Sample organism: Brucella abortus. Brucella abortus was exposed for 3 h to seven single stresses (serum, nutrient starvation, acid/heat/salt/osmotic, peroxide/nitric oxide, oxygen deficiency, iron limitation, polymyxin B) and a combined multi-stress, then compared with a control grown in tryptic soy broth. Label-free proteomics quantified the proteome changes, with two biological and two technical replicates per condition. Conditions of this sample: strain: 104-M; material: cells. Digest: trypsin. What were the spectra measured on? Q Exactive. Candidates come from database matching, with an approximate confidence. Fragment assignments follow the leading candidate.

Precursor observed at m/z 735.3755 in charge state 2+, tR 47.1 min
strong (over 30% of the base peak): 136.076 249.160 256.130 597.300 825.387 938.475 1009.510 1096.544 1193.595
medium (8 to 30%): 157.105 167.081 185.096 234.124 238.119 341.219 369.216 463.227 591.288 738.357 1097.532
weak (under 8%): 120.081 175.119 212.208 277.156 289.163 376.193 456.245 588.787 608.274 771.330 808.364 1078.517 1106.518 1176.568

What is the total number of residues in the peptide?
13 residues long.

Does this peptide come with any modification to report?
No reportable modification.

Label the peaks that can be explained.
175.119 y1
289.163 y2
376.193 y3
463.227 y4
591.288 y5
738.357 y6
825.387 y7
938.475 y8
1009.510 y9
1096.544 y10
1193.595 y11
597.300 y11^2
277.156 b2
808.364 y7-NH3
1176.568 y11-NH3
588.787 y11-NH3^2
249.160 a2
238.119 internal PSA-H2O
256.130 internal PSA
369.216 internal PSAI
456.245 internal PSAIS
120.081 F immonium
136.076 Y immonium

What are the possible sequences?
LYPSAISFQSSNR
Assignment confidence: 0.99

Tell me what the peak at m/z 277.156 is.
It is b2 at m/z 277.156: the first 2 residues (LY), charge 1+.

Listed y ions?
y1, y2, y3, y4, y5, y6, y7, y8, y9, y10 and y11.

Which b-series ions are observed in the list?
b2.